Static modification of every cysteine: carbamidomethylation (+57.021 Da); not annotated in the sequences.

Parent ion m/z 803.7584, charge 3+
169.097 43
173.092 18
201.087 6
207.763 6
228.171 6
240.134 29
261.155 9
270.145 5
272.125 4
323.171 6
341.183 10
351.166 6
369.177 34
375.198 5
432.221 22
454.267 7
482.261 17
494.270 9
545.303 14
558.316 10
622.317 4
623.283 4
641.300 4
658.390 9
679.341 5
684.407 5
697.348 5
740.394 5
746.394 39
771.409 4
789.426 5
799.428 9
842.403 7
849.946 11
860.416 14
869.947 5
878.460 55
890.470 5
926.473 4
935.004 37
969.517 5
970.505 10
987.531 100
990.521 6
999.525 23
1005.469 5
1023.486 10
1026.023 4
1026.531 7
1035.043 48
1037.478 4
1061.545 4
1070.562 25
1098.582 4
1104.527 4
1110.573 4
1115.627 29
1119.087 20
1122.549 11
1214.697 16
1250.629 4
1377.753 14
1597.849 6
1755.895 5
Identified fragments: 261.155 y2 +NK; 375.198 y3 +N; 432.221 y4 +G; 545.303 y5 +L; 658.390 y6 +L; 789.426 y7 +M; 890.470 y8 +T; 987.531 y9 +P; 494.270 y9²⁺; 1115.627 y10 +K; 558.316 y10²⁺; 1214.697 y11 +V; 1377.753 y12 +Y; 1597.849 y14 +GY; 799.428 y14²⁺; 849.946 y15²⁺ +T; 1755.895 y16 +G; 878.460 y16²⁺; 935.004 y17²⁺ +L; 999.525 y18²⁺ +E; 1035.043 y19²⁺ +A; 1070.562 y20²⁺ +A; 1119.087 y21²⁺ +P; 746.394 y21³⁺; 173.092 b2 +TA; 270.145 b3 +P; 341.183 b4 +A; 969.517 y9-H2O; 970.505 y9-NH3; 869.947 y16-NH3²⁺; 990.521 y18-H2O²⁺; 1026.023 y19-H2O²⁺; 1026.531 y19-NH3²⁺; 1061.545 y20-H2O²⁺; 1110.573 y21-NH3²⁺; 323.171 b4-H2O; 169.097 internal AP; 201.087 internal AE; 228.171 internal VK; 240.134 internal APA; 272.125 internal AAE; 369.177 internal PAAE; 482.261 internal PAAEL
Matches: {"TAPAAELGTGYYVKPTMLLGNNK": 0.99}
Modified residues: none
Chemical formula: C108H173N27O33S
Mass error: +5.1 ppm
Backbone bonds with an ion: 19 of 22
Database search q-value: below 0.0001
Observed mass: 2408.253 Da
Order not fixed by the main ion series: T1-A2, G10-Y11, N22-K23

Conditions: The sample was prepared from Burkholderia sp. H5.7(2011). Digestion: trypsin. Run on Q Exactive.